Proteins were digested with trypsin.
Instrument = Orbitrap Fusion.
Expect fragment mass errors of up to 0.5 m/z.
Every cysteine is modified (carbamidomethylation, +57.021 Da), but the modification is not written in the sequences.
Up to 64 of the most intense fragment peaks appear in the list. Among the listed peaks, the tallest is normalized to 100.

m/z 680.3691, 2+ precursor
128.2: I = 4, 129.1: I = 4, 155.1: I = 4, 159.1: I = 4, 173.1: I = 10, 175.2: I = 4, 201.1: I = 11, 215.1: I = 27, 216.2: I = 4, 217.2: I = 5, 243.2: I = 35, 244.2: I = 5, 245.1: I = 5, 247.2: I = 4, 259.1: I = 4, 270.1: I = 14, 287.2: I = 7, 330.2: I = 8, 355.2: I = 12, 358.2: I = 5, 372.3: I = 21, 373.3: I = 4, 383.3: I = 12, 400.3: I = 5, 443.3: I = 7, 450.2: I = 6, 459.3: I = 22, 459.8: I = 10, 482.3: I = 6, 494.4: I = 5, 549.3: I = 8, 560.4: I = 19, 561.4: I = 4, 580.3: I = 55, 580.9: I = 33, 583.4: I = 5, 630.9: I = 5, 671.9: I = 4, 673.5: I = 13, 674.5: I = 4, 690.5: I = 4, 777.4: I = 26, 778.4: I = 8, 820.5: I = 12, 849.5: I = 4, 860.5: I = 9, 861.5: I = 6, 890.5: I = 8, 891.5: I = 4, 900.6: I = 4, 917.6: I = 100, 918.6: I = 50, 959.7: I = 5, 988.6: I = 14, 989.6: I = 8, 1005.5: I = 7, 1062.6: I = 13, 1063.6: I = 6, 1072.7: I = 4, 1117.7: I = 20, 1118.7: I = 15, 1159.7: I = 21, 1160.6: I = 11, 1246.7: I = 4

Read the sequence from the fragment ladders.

Precursor neutral mass is 1358.724 Da (m/z 680.3691, charge state 2+).

For the y series, read from the C-terminus and start from water plus a proton (19.018):
y1 175.2: +156.2 = R
y ion 459.3: +284.1 = a mass that would fit F + H, or H + M(+15.99), or K/Q + R
y ion 560.4: +101.1 = T
y ion 673.5: +113.1 = L/I
y ion 820.5: +147.0 = F
y ion 917.6: +97.1 = P
y ion 988.6: +71.0 = A
y ion 1117.7: +129.1 = E
y ion 1246.7: +129.0 = E
Step from the final y ion to the whole peptide (MH+): 113.0 = L/I

Series: b; read from: N-terminus; start: a proton (1.007):
b2 243.2: +242.2 = a mass that would fit E + L/I, or K/Q + N
b3 372.3: +129.1 = E
b4 443.3: +71.0 = A

Partial sequence: LEEAPFLT[284.1 Da]R. I and L are not distinguished.

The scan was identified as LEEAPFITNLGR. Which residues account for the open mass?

- NLG: calculated 284.148, observed 284.1
Calculated mass 1358.719 Da; observed 1358.724 Da.

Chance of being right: 99%
Fragment ions: 175.2 -> y1 | 459.3 -> y4 | 560.4 -> y5 | 673.5 -> y6 | 820.5 -> y7 | 917.6 -> y8 | 988.6 -> y9 | 1117.7 -> y10 | 1246.7 -> y11 | 243.2 -> b2 | 372.3 -> b3 | 443.3 -> b4 | 900.6 -> y8-NH3 | 355.2 -> b3-NH3 | 215.1 -> a2 or y2-NH3 | 373.3 -> b3 iso1 | 561.4 -> y5 iso1 | 674.5 -> y6 iso1 | 918.6 -> y8 iso1 | 989.6 -> y9 iso1 | 1118.7 -> y10 iso1